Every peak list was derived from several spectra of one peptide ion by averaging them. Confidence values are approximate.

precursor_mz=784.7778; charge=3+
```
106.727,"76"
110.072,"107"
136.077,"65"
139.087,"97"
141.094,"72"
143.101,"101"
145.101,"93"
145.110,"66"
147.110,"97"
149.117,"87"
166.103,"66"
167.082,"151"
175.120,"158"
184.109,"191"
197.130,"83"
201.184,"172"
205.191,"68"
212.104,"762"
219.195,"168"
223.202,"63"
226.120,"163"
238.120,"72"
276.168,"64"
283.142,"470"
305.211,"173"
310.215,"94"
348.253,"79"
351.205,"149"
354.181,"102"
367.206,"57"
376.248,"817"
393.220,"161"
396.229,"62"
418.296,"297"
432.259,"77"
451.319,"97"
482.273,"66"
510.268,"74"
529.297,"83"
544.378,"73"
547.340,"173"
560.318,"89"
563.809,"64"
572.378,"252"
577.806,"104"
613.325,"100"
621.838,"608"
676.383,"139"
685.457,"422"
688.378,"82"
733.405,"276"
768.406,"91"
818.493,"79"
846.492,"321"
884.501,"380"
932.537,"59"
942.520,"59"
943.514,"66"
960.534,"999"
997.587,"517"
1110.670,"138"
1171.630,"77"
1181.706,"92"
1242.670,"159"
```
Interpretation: [iTRAQ8plex]-LEEGLNPNAILVPQQGVTR
Confidence: very high
Close rivals: -
Mods: an iTRAQ 8-plex tag on the N-terminus | Formula: C96[13C]7H174N29[15N]O32 | Theoretical neutral mass: 2351.3116 Da | Bonds covered: 16 of 18 | Organism: Escherichia coli
Explained peaks:
```
106.727,"76" [unassigned]
110.072,"107" [unassigned]
136.077,"65" [unassigned]
139.087,"97" [unassigned]
141.094,"72" [unassigned]
143.101,"101" [unassigned]
145.101,"93" [unassigned]
145.110,"66" [unassigned]
147.110,"97" [unassigned]
149.117,"87" [unassigned]
166.103,"66" [unassigned]
167.082,"151" [unassigned]
175.120,"158" [y1+]
184.109,"191" [unassigned]
197.130,"83" [unassigned]
201.184,"172" [unassigned]
205.191,"68" [unassigned]
212.104,"762" [unassigned]
219.195,"168" [unassigned]
223.202,"63" [unassigned]
226.120,"163" [unassigned]
238.120,"72" [unassigned]
276.168,"64" [y2+]
283.142,"470" [int. PNA]
305.211,"173" [whole tag]
310.215,"94" [int. LVP]
348.253,"79" [unassigned]
351.205,"149" [unassigned]
354.181,"102" [int. PQQ]
367.206,"57" [unassigned]
376.248,"817" [unassigned]
393.220,"161" [y7++]
396.229,"62" [int. PNAI]
418.296,"297" [b1+]
432.259,"77" [y4+]
451.319,"97" [unassigned]
482.273,"66" [unassigned]
510.268,"74" [int. PQQGV]
529.297,"83" [unassigned]
544.378,"73" [unassigned]
547.340,"173" [b2+]
560.318,"89" [y5+]
563.809,"64" [unassigned]
572.378,"252" [unassigned]
577.806,"104" [unassigned]
613.325,"100" [unassigned]
621.838,"608" [unassigned]
676.383,"139" [b3+]
685.457,"422" [unassigned]
688.378,"82" [y6+]
733.405,"276" [b4+]
768.406,"91" [y7-NH3+]
818.493,"79" [a5+]
846.492,"321" [b5+]
884.501,"380" [y8+]
932.537,"59" [a6+]
942.520,"59" [b6-H2O+]
943.514,"66" [b6-NH3+]
960.534,"999" [b6+]
997.587,"517" [y9+]
1110.670,"138" [y10+]
1171.630,"77" [b8+]
1181.706,"92" [y11+]
1242.670,"159" [b9+]
```

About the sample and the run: The biological material was derived from Escherichia coli. Peptide fragmentation: HCD.